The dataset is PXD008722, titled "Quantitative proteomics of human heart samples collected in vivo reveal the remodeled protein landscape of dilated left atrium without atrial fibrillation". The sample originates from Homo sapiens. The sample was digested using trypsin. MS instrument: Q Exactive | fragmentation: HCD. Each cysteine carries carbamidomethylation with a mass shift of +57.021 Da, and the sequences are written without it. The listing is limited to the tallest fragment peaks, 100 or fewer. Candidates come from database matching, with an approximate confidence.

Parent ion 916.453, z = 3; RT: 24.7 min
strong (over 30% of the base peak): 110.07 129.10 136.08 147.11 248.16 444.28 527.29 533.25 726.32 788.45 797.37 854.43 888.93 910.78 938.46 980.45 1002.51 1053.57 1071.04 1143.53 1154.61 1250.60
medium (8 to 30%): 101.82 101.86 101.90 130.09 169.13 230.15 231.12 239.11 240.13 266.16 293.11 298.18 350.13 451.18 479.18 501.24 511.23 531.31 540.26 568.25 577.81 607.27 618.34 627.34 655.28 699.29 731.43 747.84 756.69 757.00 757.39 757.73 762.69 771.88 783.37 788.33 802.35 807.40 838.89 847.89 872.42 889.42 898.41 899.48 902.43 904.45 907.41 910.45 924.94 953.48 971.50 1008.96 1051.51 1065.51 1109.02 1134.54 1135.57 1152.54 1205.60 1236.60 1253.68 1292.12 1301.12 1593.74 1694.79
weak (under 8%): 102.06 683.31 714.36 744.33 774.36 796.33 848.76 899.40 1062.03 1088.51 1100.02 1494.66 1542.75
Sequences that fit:
1) ADYEKHKVYACEVTHQGLSSPVTK (99%)
PTMs: only the fixed ones
Monoisotopic mass: 2746.3385 Da
Matched intensity: 77%
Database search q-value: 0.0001
Precursor neutral mass: 2746.337 Da
Stretches of unproven order: A1-D2, H15-Q16, P21-V22
Labelled peaks:
102.06  imm(E)
110.07  imm(H)
129.10  y(1)-H2O
130.09  y(1)-NH3
136.08  imm(Y)
147.11  y(1)
230.15  y(2)-H2O
239.11  int(TH)
248.16  y(2)
266.16  y(5)²⁺
293.11  int(YE)
298.18  int(PVT)
350.13  b(3)
444.28  y(4)
451.18  a(4)
479.18  b(4)
527.29  y(10)²⁺
531.31  y(5)
577.81  y(11)²⁺
607.27  b(5)
618.34  y(6)
627.34  y(12)²⁺
683.31  b(11)²⁺
726.32  b(6)-H2O
731.43  y(7)
744.33  b(6)
747.84  b(12)²⁺
771.88  y(14)²⁺
788.45  y(8)
797.37  b(13)²⁺
807.40  y(15)²⁺
838.89  b(14)-H2O²⁺
847.89  b(14)²⁺
854.43  y(22)³⁺
872.42  b(7)
888.93  y(16)²⁺
899.48  y(9)-NH3
910.45  prec-H2O³⁺
910.78  prec-NH3³⁺
938.46  y(17)²⁺
953.48  b(8)-H2O
971.50  b(8)
980.45  b(16)²⁺
1002.51  y(18)²⁺
1008.96  b(17)²⁺
1053.57  y(10)
1062.03  y(19)-H2O²⁺
1065.51  b(18)²⁺
1071.04  y(19)²⁺
1100.02  b(19)-H2O²⁺
1109.02  b(19)²⁺
1143.53  b(20)-H2O²⁺
1152.54  b(20)²⁺
1154.61  y(11)
1205.60  b(10)
1250.60  b(22)²⁺
1253.68  y(12)
1292.12  b(23)-H2O²⁺
1301.12  b(23)²⁺
1494.66  b(12)
1542.75  y(14)
1593.74  b(13)
1694.79  b(14)